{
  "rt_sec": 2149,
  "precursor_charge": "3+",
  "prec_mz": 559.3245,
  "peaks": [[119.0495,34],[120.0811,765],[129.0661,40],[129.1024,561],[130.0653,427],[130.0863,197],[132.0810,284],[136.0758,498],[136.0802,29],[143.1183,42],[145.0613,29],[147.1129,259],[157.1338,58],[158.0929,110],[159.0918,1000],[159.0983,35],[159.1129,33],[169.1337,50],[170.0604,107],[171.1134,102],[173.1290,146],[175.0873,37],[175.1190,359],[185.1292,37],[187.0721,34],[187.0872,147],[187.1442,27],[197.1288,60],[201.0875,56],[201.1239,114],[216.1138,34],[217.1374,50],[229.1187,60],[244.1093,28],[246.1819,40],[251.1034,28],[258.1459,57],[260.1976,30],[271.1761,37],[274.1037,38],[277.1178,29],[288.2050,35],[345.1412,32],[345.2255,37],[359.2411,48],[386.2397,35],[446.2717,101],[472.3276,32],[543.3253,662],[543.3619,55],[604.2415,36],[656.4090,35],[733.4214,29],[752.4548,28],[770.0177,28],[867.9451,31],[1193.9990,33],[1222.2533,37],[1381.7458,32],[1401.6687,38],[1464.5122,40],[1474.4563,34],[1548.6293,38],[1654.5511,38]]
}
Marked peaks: 175.1190 = y1 +R, 288.2050 = y2 +L, 345.2255 = y3 +G, 446.2717 = y4 +T, 543.3253 = y5 +P, 656.4090 = y6 +L, 733.4214 = b7, 158.0929 = y1-NH3, 271.1761 = y2-NH3, 258.1459 = int(SGL), 136.0758 = Imm-Y, 159.0918 = Imm-W, 159.0983 = y1-NH3 iso1
Sequence: KLASGLYTWLPTGLR
Confidence: 0.99
Elemental formula: C79H126N20O20
Precursor error: +3.5 ppm
Source protein: Proline--tRNA ligase (proS, A0AAW4B932)
Position in protein: 34-48

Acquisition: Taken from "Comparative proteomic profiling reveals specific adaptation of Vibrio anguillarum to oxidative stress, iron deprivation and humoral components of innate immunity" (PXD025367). The sample was taken from Vibrio anguillarum. Digestion: trypsin. Fragmentation: HCD; instrument: Q Exactive.